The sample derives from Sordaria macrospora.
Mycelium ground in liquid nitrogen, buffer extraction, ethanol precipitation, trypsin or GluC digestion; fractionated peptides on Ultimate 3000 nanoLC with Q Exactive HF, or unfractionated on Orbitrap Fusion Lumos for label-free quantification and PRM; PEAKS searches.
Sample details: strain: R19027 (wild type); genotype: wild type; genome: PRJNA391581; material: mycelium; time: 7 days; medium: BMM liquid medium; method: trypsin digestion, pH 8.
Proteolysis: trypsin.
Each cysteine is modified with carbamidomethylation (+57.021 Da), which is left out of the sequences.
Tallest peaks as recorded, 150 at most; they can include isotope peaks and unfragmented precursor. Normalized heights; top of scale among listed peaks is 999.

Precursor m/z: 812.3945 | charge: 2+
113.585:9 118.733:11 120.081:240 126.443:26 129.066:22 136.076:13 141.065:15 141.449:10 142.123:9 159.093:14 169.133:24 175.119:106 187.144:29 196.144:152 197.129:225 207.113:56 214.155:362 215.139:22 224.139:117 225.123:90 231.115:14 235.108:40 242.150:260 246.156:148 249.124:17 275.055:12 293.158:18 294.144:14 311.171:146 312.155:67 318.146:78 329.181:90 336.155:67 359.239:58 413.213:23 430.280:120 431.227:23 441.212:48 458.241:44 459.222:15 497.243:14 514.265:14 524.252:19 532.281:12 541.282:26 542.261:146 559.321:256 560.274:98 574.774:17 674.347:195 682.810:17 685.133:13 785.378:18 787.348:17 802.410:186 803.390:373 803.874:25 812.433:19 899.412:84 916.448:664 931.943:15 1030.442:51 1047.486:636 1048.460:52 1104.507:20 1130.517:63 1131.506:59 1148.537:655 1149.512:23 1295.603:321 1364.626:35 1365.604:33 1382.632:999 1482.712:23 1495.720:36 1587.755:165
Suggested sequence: QLSFTMNQDEAIAR (0.99)
Modified residues: none; Molecular formula: C68H110N20O24S; Calculated mass: 1622.7723 Da; Precursor error: +1.3 ppm; Matched intensity: 83%; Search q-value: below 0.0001; Protein's organism: Sordaria macrospora; Observed mass: 1622.774 Da; Residues the ladder does not order: none
Peak assignments:
immonium F	120.081
y1	175.119
internal-SF-CO	207.113
a2	214.155
b2-H2O	224.139
b2-NH3	225.123
internal-FT-H2O	231.115
internal-SF	235.108
b2	242.150
y2	246.156
internal-FT	249.124
b3-H2O	311.171
b3-NH3	312.155
internal-SFT-H2O	318.146
b3	329.181
internal-SFT	336.155
y3	359.239
y4	430.280
b4-H2O	458.241
b4-NH3	459.222
y9²⁺	524.252
y5	559.321
b5-NH3	560.274
y10²⁺	574.774
y6	674.347
y12-H2O²⁺	682.810
y7-NH3	785.378
y7	802.410
p-H2O²⁺	803.390
p-NH3²⁺	803.874
y8	916.448
y9	1047.486
y10-H2O	1130.517
y10-NH3	1131.506
y10	1148.537
y11	1295.603
y12-H2O	1364.626
y12-NH3	1365.604
y12	1382.632
y13	1495.720